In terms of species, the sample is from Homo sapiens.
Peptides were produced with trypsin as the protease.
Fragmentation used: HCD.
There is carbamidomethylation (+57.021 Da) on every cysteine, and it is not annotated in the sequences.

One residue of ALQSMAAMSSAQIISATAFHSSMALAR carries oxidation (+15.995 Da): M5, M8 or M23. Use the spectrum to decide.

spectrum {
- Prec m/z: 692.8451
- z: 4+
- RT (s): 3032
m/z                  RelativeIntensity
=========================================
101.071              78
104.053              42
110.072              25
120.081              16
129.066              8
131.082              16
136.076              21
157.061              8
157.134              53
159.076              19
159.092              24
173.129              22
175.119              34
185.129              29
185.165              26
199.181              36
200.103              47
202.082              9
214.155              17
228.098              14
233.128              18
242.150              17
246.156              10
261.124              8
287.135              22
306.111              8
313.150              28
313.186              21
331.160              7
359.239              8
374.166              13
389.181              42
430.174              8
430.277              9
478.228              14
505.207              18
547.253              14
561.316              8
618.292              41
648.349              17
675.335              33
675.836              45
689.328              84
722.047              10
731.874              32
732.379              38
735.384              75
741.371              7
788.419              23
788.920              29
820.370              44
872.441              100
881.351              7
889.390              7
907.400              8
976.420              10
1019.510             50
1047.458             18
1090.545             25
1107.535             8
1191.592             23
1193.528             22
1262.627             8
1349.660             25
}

The site is M5, and the peptide is written ALQSM[+15.9949]AAMSSAQIISATAFHSSMALAR. Evidence: b5 at 547.253, b6 at 618.292 and b7 at 689.328. Fits M5. Does not fit M8. The observation of b7 at 689.328, y7 at 735.384 and y8 at 872.441 is consistent with M5 and inconsistent with M23.

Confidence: 99%
Identified fragments: 872.441 -> y8 | 689.328 -> b7 | 101.071 -> imm Q | 735.384 -> y7 | 157.134 -> a2 | 1019.510 -> y9 | 200.103 -> internal-AQ | 675.836 -> y13++ isotope | 820.370 -> b8 | 104.053 -> imm M | 618.292 -> b6 | 732.379 -> y14++ isotope | 175.119 -> y1 | 675.335 -> y13++ | 731.874 -> y14++ | 185.129 -> b2 | 788.920 -> y15++ isotope | 1349.660 -> y13 | 110.072 -> imm H | 1090.545 -> y10 | 1191.592 -> y11 | 788.419 -> y15++ | 1193.528 -> b12 | 287.135 -> internal-SAQ | 313.186 -> b3 | 159.076 -> internal-SA | 1047.458 -> b11-H2O | 214.155 -> internal-LQ-CO | 648.349 -> y6 | 242.150 -> internal-LQ | 131.082 -> internal-SA-CO | 120.081 -> imm F | 547.253 -> b5 | 374.166 -> internal-SSAQ | 976.420 -> b10-H2O | 246.156 -> y2 | 430.277 -> y4 | 907.400 -> b9 | 359.239 -> y3 | 1262.627 -> y12 | 561.316 -> y5 | 306.111 -> internal-SM[+15.9949]A | 331.160 -> internal-SATA | 741.371 -> y22+++ | 889.390 -> b9-H2O